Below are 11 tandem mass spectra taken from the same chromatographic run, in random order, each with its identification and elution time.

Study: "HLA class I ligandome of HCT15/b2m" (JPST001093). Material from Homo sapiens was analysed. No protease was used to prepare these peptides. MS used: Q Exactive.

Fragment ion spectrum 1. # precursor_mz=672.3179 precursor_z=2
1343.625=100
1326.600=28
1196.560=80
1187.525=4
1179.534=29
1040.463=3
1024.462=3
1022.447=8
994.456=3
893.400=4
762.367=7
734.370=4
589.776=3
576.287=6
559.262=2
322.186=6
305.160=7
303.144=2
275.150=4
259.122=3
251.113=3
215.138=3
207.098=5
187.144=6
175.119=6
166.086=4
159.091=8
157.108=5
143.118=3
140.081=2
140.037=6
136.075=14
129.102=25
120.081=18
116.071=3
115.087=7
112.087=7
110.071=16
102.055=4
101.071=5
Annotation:
166.086 → y1 +F
322.186 → y2 +R
1024.462 → y7
1187.525 → y8 +Y
576.287 → b4
762.367 → b5 +W
893.400 → b6 +M
1022.447 → b7 +E
589.776 → b8(2+) +R
305.160 → y2-17
303.144 → b2-17
559.262 → b4-17
734.370 → a5
994.456 → a7
1343.625 → precursor
101.071 → imm Q
102.055 → imm E
112.087 → imm R-17
120.081 → imm F
136.075 → imm Y
159.091 → imm W
Assignment: RYQQWMERF
Reliability: almost certain
RT: 45.6 min

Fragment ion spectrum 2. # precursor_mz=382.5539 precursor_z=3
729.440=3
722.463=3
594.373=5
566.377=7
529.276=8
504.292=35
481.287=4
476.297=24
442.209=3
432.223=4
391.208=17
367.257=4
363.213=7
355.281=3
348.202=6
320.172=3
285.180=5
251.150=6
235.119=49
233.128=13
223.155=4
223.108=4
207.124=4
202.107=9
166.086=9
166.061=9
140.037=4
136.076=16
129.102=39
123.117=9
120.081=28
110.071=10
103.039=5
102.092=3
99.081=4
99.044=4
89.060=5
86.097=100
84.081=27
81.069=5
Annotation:
432.223 → y3 +HLY
529.276 → y4 +P
320.172 → b2 +RY
391.208 → b3 +A
504.292 → b4 +L
363.213 → a3
476.297 → a4
348.202 → int LPH
86.097 → imm L/I
110.071 → imm H
136.076 → imm Y
Assignment: RYALLPHLY
Reliability: almost certain
RT: 50.8 min

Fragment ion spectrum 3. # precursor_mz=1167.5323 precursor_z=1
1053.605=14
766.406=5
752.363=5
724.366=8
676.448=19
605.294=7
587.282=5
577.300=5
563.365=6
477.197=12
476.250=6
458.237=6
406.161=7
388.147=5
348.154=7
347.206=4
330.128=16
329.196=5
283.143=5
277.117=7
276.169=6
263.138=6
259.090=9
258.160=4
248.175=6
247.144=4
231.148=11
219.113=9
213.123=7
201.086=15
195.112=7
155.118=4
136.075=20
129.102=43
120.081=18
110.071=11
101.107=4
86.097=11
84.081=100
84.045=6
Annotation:
276.169 → b2 +KF
347.206 → b3 +A
476.250 → b4 +E
605.294 → b5 +E
752.363 → b6 +F
458.237 → b4-18
587.282 → b5-18
101.107 → a1
248.175 → a2
577.300 → a5
724.366 → a6
84.045 → imm E-18
84.081 → imm K-17
120.081 → imm F
136.075 → imm Y
Assignment: KFAEEFYSF
Reliability: almost certain
RT: 58.1 min

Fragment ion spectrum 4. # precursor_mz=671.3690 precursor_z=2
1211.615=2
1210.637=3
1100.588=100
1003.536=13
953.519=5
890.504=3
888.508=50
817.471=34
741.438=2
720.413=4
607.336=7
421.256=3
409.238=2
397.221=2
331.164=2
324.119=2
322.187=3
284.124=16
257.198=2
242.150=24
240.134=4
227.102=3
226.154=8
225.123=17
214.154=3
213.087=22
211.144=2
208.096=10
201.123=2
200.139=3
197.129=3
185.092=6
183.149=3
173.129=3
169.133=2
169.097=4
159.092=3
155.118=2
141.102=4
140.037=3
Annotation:
322.187 → y2 +RF
421.256 → y3 +V
607.336 → y4 +W
720.413 → y5 +L
817.471 → y6 +P
409.238 → y6(2+)
888.508 → y7 +A
1003.536 → y8 +D
1100.588 → y9 +P
242.150 → b2 +LQ
1210.637 → y10-18
1211.615 → y10-17
225.123 → b2-17
214.154 → a2
141.102 → int AP-28
169.097 → int AP
183.149 → int PL-28
185.092 → int PD-28
211.144 → int PL
213.087 → int PD
284.124 → int PDA
397.221 → int PLW
159.092 → imm W
Assignment: LQPDAPLWVRF
Reliability: almost certain
RT: 68.8 min

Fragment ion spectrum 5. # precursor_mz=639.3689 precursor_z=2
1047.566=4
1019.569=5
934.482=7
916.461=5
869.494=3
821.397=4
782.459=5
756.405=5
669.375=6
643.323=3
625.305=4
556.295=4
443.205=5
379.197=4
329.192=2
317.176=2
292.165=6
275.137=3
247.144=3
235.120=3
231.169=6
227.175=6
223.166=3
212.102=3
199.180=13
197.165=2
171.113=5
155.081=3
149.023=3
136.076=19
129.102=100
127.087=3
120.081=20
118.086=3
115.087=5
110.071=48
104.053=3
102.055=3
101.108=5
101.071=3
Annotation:
118.086 → y1 +V
231.169 → y2 +I
292.165 → b2 +KY
379.197 → b3 +S
821.397 → b7
934.482 → b8 +L
1047.566 → b9 +L
275.137 → b2-17
101.108 → a1
1019.569 → a9
136.076 → imm Y
Assignment: KYSPNCKLLIV
Reliability: almost certain
RT: 32.5 min

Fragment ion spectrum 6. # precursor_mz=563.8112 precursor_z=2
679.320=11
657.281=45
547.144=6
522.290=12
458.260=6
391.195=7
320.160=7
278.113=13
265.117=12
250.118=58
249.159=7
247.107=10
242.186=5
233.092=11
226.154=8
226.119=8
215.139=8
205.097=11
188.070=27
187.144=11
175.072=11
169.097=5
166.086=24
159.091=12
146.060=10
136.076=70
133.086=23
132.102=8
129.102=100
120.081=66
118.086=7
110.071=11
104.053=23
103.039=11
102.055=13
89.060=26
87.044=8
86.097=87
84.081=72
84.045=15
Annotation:
132.102 → y1 +L
522.290 → y4 +KDF
278.113 → b2 +NY
391.195 → b3 +I
250.118 → a2
458.260 → int TIKD
84.081 → imm K-17
86.097 → imm L/I
120.081 → imm F
136.076 → imm Y
Assignment: NYITIKDFL
Reliability: highly likely
RT: 68.6 min

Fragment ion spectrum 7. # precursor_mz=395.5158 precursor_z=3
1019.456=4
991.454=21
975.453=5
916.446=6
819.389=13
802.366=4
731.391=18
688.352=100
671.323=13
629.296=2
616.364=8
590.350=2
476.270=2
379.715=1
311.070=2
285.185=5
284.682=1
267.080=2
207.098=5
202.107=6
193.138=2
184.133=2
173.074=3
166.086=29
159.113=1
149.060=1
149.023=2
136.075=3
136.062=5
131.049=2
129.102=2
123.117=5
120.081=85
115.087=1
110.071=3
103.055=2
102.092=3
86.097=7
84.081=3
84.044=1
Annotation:
166.086 → y1 +F
476.270 → b3 +RYR
688.352 → b5 +PD
819.389 → b6 +M
916.446 → b7 +P
1019.456 → b8 +C
671.323 → b5-17
802.366 → b6-17
991.454 → a8
120.081 → imm F
136.075 → imm Y
Assignment: RYRPDMPCF
Reliability: almost certain
RT: 42.1 min

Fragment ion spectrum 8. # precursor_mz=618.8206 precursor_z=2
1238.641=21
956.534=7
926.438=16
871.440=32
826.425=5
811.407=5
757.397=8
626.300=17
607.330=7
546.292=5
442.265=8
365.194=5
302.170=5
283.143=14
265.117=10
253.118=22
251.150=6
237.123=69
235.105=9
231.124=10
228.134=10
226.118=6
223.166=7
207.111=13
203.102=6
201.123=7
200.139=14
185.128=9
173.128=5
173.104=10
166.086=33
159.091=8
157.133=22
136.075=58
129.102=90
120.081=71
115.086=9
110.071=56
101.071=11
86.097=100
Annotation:
166.086 → y1 +F
253.118 → y2 +S
265.117 → b2 +TY
757.397 → b6
871.440 → b7 +N
235.105 → y2-18
626.300 → b5-18
237.123 → a2
173.128 → int IS-28
200.139 → int IN-28
201.123 → int IS
228.134 → int IN
251.150 → int HI
365.194 → int HIN
86.097 → imm L/I
110.071 → imm H
120.081 → imm F
136.075 → imm Y
Assignment: TYNKHINISF
Reliability: almost certain
RT: 39.4 min

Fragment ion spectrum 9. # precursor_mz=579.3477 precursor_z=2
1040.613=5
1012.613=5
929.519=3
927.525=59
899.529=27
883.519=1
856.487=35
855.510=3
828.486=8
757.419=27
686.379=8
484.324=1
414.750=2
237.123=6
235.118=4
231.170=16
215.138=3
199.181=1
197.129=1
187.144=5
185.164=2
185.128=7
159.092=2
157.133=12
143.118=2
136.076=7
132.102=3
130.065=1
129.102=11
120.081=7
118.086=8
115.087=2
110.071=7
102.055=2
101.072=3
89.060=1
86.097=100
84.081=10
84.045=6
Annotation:
118.086 → y1 +V
231.170 → y2 +L
215.138 → b2 +TL
484.324 → b4 +IR
686.379 → b6 +SD
757.419 → b7 +A
856.487 → b8 +V
927.525 → b9 +A
1040.613 → b10 +L
197.129 → b2-18
187.144 → a2
899.529 → a9
1012.613 → a10
157.133 → int AL-28
185.128 → int AL
86.097 → imm L/I
Assignment: TLIRSDAVALV
Reliability: almost certain
RT: 50.4 min

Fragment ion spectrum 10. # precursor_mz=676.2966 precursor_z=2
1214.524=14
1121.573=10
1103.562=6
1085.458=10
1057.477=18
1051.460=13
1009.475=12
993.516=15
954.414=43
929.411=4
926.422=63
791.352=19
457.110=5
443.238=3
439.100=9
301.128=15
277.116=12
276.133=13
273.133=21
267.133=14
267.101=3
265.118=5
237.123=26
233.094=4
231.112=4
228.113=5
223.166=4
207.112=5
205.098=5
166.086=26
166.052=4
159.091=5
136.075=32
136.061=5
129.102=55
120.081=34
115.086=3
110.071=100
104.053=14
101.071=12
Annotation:
166.086 → y1 +F
267.133 → y2 +T
1051.460 → y8
1214.524 → y9 +Y
301.128 → b2 +HY
791.352 → b6
954.414 → b7 +Y
1085.458 → b8 +M
273.133 → a2
926.422 → a7
205.098 → int MT-28
233.094 → int MT
104.053 → imm M
110.071 → imm H
120.081 → imm F
136.075 → imm Y
Assignment: HYYRGNYMTF
Reliability: almost certain
RT: 40.3 min

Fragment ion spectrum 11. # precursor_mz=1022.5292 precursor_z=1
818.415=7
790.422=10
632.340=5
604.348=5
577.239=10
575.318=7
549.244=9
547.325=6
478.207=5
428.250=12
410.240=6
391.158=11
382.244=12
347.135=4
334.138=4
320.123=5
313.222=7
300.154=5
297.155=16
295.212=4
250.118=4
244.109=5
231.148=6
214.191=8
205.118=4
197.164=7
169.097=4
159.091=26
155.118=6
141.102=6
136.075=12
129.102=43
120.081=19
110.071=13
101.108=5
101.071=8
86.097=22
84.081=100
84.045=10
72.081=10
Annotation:
205.118 → y2 +SV
313.222 → b3 +KIA
428.250 → b4 +D
575.318 → b5 +F
632.340 → b6 +G
818.415 → b7 +W
410.240 → b4-18
101.108 → a1
214.191 → a2
547.325 → a5
604.348 → a6
790.422 → a7
300.154 → int IAD
320.123 → int DFG
334.138 → int ADF
391.158 → int ADFG
478.207 → int FGWS
72.081 → imm V
84.081 → imm K-17
86.097 → imm L/I
120.081 → imm F
159.091 → imm W
Assignment: KIADFGWSV
Reliability: almost certain
RT: 58.0 min